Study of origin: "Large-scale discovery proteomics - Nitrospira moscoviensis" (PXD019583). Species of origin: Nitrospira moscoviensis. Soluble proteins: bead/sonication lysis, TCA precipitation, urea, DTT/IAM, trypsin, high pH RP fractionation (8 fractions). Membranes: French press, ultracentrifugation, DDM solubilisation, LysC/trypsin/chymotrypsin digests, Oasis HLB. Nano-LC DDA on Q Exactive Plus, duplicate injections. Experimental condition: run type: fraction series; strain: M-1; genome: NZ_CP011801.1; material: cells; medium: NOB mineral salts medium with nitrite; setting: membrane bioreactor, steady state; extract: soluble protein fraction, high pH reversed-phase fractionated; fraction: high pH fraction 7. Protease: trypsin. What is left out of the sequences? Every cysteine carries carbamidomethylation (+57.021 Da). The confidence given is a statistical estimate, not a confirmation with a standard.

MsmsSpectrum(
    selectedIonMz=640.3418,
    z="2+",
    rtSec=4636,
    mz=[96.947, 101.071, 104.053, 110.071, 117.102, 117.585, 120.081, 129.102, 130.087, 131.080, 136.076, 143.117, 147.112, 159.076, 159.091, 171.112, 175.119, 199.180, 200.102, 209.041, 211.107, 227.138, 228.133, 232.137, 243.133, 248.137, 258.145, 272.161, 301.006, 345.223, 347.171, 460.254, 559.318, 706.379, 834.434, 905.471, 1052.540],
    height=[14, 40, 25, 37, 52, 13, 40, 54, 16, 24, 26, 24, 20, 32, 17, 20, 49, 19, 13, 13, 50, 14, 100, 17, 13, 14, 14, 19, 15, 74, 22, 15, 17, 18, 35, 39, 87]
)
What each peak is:
y1 175.119
y2 232.137
y3 345.223
y4 460.254
y5 559.318
y6 706.379
y7 834.434
y8 905.471
y9 1052.540
b2 228.133
b2-NH3 211.107
LG-CO internal 143.117
LG internal 171.112
AQ internal 200.102
QFA internal 347.171
immonium Q 101.071
immonium F 120.081
Proposed peptides:
#1 VQFAQFVDLGR - 99%
Mods: none; Molecular formula: C59H90N16O16; Mass error: -2.4 ppm; Cleavages seen: 9 of 10; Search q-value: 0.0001; From protein: Putative Surface antigen (D15) (NITMOv2_2887, A0A0K2GEB4); Residues: 513-523; Organism: Nitrospira moscoviensis; Observed mass: 1278.669 Da; Order not fixed by the main ion series: V1-Q2